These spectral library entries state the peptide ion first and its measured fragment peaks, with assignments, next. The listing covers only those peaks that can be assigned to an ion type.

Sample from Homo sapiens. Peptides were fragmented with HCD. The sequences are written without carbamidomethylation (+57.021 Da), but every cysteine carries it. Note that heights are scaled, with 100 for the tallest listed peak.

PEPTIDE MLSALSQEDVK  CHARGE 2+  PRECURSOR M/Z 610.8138
217.137 = 100 = a2
976.496 = 39 = y9
705.342 = 35 = y6
245.132 = 20 = b2
246.181 = 15 = y2
818.426 = 14 = y7
314.153 = 12 = b3-H2O
889.464 = 9 = y8
332.164 = 8 = b3
254.150 = 8 = int LSA-H2O
460.168 = 7 = int SQED
272.161 = 7 = int LSA
147.113 = 7 = y1
385.191 = 7 = b4-H2O
361.209 = 7 = y3
129.102 = 6 = y1-H2O
490.251 = 5 = y4
216.098 = 5 = int SQ
618.311 = 4 = y5
201.124 = 4 = int LS
130.087 = 4 = y1-NH3
601.286 = 3 = y5-NH3
131.082 = 3 = int SA-CO
159.077 = 3 = int SA
1089.580 = 3 = y10
958.485 = 3 = y9-H2O
373.135 = 2 = int QED
403.201 = 2 = b4
345.142 = 2 = int SQE
228.171 = 2 = y2-H2O
355.124 = 2 = int QED-H2O
183.113 = 2 = int LS-H2O
600.304 = 2 = y5-H2O
687.330 = 2 = y6-H2O
258.108 = 1 = int QE
Probability: 99%

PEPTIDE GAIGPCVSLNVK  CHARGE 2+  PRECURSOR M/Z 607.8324
86.097 = 100 = imm. L/I
458.750 = 46 = y8^2+
973.513 = 39 = y9
916.492 = 28 = y8
487.260 = 23 = y9^2+
560.341 = 22 = y5
659.409 = 19 = y6
819.440 = 19 = y7
129.102 = 10 = y1-H2O
315.112 = 10 = int GPC
127.087 = 10 = int GP-CO
147.113 = 10 = y1
157.134 = 10 = int AI-CO
242.150 = 9 = b3
299.172 = 8 = b4
155.082 = 8 = int GP
360.224 = 7 = y3
133.043 = 7 = imm. C(cam)
84.081 = 6 = imm. K-NH3
101.071 = 6 = a2
543.802 = 6 = y10^2+
258.090 = 6 = int PC
271.177 = 5 = a4
473.308 = 4 = y4
246.181 = 4 = y2
129.066 = 4 = b2
171.113 = 4 = int IG
224.139 = 3 = b3-H2O
357.158 = 3 = int PCV
414.180 = 3 = int GPCV
671.315 = 3 = int PCVSLN
185.128 = 3 = int AI
414.236 = 3 = int VSLN
214.155 = 3 = a3
410.226 = 3 = y7^2+
130.087 = 2 = y1-NH3
228.135 = 2 = int LN
Probability: 99%